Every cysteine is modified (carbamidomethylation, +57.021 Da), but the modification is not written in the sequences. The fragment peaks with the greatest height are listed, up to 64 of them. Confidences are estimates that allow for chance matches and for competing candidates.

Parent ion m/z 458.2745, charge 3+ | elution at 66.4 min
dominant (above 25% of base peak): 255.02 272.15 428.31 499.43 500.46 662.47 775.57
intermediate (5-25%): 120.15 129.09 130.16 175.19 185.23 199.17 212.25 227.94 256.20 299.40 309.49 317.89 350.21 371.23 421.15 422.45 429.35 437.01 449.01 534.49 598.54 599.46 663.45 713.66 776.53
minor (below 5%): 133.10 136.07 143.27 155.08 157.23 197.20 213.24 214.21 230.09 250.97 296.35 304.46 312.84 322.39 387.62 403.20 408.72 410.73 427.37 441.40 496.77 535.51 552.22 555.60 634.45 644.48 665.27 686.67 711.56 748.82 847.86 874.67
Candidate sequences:
* KIYWALVAGVPR - 99%
Molecular formula: C67H105N17O14; Explained intensity: 60%; Bonds covered: 7 of 11; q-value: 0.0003; Neutral mass: 1371.802 Da
Marked peaks: immonium Y (136.07); y1-18 (157.23); y1 (175.19); y2 (272.15); y3 (371.23); y4 (428.31); y4 M+1 (429.35); y5 (499.43); y5 M+1 (500.46); y6 (598.54); y6 M+1 (599.46); b5-18 (644.48); b5 (662.47); b5 M+1 (663.45); y7 (711.56); b6 (775.57); b6 M+1 (776.53); b7 (874.67)

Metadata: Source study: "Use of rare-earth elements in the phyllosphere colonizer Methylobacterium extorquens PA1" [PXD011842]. Material from Methylorubrum extorquens PA1 was analysed. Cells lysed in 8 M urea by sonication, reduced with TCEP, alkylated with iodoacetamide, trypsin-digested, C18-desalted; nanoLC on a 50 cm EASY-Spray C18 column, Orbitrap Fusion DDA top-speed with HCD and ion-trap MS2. The protease here was trypsin. Which instrument and fragmentation? Orbitrap Fusion and HCD. The fragment scans are low resolution (about ±0.5 m/z).